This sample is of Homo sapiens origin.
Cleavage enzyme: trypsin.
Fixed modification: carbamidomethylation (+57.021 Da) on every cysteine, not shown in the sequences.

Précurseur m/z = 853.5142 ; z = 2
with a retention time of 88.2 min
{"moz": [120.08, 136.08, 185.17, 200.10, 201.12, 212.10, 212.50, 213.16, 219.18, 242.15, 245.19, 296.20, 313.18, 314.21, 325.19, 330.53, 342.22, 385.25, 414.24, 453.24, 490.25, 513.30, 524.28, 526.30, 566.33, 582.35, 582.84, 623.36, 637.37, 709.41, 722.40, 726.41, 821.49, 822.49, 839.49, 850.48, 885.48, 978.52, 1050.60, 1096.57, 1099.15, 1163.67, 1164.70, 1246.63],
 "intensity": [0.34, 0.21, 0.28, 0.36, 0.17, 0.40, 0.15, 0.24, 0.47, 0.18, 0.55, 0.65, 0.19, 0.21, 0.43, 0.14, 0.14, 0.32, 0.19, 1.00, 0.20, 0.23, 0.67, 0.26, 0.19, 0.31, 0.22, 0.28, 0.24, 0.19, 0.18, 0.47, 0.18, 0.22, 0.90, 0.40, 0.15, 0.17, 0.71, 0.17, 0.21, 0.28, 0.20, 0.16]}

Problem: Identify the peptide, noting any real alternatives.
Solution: VTIAQGGVLPNIQAVLL (almost certain, 99%)

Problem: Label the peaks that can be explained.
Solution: int(PNIQ) = 453.24, b9 = 839.49, b11 = 1050.60, int(PNIQA) = 524.28, b3-H2O = 296.20, y2 = 245.19, b8 = 726.41, int(LPN) = 325.19, b4 = 385.25, b12 = 1163.67, b5 = 513.30, b3 = 314.21, int(IAQ) = 313.18, int(TIAQ) = 414.24, b9-H2O = 821.49, b2 = 201.12

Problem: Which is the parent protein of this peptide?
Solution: Histone H2A type 1-A (H2AC1, Q96QV6), residues 101 to 117 (other genes whose proteins hold it: 12).

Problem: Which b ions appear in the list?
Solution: b2, b3, b4, b5, b8, b9, b11 and b12.

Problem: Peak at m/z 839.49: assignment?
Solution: Ion b9 is the peak at m/z 839.49: the first 9 residues (VTIAQGGVL), charge 1+.